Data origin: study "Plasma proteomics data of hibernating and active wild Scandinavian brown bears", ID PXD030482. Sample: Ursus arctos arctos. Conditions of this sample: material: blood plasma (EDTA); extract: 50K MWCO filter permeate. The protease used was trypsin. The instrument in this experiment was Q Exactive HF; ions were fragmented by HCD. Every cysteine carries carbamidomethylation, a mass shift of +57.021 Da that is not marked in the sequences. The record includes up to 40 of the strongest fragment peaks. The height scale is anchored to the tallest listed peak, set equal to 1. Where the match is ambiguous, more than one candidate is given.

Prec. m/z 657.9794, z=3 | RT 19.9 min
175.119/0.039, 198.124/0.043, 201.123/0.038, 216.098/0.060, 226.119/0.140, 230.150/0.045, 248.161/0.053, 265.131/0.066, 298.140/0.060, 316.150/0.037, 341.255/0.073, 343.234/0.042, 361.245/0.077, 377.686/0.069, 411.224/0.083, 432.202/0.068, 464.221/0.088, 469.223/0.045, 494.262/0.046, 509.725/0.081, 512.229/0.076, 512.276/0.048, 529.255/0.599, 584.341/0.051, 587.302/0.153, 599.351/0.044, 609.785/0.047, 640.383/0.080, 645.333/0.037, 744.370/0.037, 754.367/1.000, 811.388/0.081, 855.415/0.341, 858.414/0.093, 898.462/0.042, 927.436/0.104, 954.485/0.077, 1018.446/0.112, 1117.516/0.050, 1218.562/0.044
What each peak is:
175.119	y1
432.202	y3
529.255	y4
265.131	y4++
754.367	y6
377.686	y6++
855.415	y7
954.485	y8
341.255	b3
584.341	b5
744.370	b6
858.414	b7
1018.446	b8
509.725	b8++
1117.516	b9
1218.562	b10
609.785	b10++
512.229	y4-NH3
198.124	int. PQ-CO
201.123	int. VT
226.119	int. PQ
Peptide matches:
* KVIQDCNCVTPQPPCR [0.99]
Modifications: only the fixed ones | Formula: C80H134N26O26S3 | Monoisotopic mass: 1970.9125 Da | Precursor error: +2.0 ppm | Cleavages seen: 10 of 15 | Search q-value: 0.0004 | Residues the ladder does not order: K1-I3, Q4-D5, P11-Q12, P14-C15